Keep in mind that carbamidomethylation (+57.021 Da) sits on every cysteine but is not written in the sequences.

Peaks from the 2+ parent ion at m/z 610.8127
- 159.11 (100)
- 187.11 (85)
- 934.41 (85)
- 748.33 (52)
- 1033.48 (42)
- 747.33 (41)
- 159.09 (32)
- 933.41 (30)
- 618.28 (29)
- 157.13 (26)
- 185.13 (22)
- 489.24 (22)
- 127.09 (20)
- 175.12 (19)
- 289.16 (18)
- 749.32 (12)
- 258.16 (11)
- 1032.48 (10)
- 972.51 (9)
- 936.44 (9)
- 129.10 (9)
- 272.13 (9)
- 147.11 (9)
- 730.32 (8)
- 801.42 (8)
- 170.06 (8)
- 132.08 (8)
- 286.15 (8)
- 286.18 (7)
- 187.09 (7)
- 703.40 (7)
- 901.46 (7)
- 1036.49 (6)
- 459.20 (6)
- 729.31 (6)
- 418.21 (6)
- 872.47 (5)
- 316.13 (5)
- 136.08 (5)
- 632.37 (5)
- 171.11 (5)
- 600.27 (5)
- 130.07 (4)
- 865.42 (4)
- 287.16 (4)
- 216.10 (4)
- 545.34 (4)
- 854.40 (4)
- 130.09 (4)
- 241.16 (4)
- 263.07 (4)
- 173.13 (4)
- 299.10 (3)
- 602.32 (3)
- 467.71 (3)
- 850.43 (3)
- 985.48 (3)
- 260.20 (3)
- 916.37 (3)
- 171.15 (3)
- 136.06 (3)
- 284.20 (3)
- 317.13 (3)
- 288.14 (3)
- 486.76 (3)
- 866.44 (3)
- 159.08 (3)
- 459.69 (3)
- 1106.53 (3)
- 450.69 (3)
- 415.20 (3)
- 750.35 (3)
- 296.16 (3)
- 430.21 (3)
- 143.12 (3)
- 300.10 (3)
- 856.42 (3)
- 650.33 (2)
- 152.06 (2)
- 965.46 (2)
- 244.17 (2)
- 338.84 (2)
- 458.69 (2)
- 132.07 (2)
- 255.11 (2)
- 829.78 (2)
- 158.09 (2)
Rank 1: ALADM(+15.99)ASGEVLK
Confidence: 0.90
Molecular formula: C51H89N13O19S | Intensity explained: 11% | Bond coverage: 8 of 11 | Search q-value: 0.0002 | Taxon: Cupriavidus metallidurans | Precursor neutral mass: 1219.611 Da
Labelled peaks:
  157.13 a2+
  185.13 b2+
  129.10 y1-H2O+
  147.11 y1+
  703.40 y7+
  901.46 y9-CH4SO+
  1036.49 y10+
  632.37 y6+
  545.34 y5+
  130.09 y1-NH3+
  850.43 y8+
  260.20 y2+
  965.46 y9+
Looks chimeric with: SVVWEEAENR (2+, m/z 609.79): y1+ 175.12, b2+ 187.11, b3+ 286.18, y2+ 289.16, y3+ 418.21, y4+ 489.24, y5+ 618.28, y6+ 747.33, y7+ 933.41

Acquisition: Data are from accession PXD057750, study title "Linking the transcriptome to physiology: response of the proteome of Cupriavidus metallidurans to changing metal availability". Sample origin: Cupriavidus metallidurans CH34. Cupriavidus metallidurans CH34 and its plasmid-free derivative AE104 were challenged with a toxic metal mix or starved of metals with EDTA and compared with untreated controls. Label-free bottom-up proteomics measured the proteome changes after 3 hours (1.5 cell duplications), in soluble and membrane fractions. The sample: medium: Tris-buffered mineral salt medium with sodium gluconate. Proteolytic enzyme: trypsin. Peptides were fragmented with HCD and the spectra were recorded on Orbitrap Exploris 480.